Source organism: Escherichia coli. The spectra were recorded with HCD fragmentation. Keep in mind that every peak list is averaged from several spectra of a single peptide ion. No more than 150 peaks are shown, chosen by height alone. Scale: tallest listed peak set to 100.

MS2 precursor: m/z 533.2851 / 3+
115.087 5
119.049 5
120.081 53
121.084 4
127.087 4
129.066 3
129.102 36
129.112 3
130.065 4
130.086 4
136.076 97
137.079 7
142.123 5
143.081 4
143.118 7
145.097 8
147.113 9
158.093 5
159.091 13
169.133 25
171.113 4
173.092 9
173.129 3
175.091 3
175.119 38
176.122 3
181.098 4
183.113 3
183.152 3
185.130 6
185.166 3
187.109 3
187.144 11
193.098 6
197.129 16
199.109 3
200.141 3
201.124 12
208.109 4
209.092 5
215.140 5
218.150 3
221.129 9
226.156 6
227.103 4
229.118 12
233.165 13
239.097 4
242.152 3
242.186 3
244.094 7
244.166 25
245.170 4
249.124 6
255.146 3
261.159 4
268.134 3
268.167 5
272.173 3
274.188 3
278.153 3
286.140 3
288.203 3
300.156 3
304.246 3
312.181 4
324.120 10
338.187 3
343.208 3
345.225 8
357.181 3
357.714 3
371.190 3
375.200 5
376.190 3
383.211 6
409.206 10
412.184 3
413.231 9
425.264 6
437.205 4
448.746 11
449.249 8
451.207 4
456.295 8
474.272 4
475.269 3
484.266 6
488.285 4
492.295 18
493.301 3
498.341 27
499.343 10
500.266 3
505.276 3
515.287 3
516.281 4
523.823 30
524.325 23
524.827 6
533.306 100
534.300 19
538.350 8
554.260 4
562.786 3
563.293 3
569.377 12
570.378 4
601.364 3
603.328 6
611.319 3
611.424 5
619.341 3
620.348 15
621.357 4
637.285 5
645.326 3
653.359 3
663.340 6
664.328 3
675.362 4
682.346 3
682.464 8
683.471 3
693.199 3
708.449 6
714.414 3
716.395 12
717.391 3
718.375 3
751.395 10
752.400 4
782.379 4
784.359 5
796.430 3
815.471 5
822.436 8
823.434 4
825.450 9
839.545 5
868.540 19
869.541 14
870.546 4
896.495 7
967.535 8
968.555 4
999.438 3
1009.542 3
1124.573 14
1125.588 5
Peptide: TPTSLYLAMQFGIR (confidence 0.99)
Chemical formula: C73H116N18O20S
Calculated monoisotopic mass: 1596.8334 Da
Intensity explained: 27%
Source protein: Phosphoenolpyruvate synthase regulatory protein (ppsR, P0A8A4)
Residues: 164-177
Taxon: Escherichia coli
Order not shown by the fragments: T1-P2, S4-L5
Ion assignments: 120.081 -> Imm-F, 121.084 -> Imm-F M+1, 129.112 -> Imm-R, 136.076 -> Imm-Y, 137.079 -> Imm-Y M+1, 158.093 -> y1-NH3, 171.113 -> a2, 175.119 -> y1, 176.122 -> y1 M+1, 181.098 -> b2-H2O, 199.109 -> b2, 268.134 -> internal-PTS-H2O, 286.140 -> internal-PTS, 288.203 -> y2, 300.156 -> b3, 345.225 -> y3, 475.269 -> y4-NH3, 492.295 -> y4, 493.301 -> y4 M+1, 500.266 -> b5, 603.328 -> y5-NH3, 620.348 -> y5, 621.357 -> y5 M+1, 645.326 -> b6-H2O, 663.340 -> b6, 751.395 -> y6, 752.400 -> y6 M+1, 822.436 -> y7, 823.434 -> y7 M+1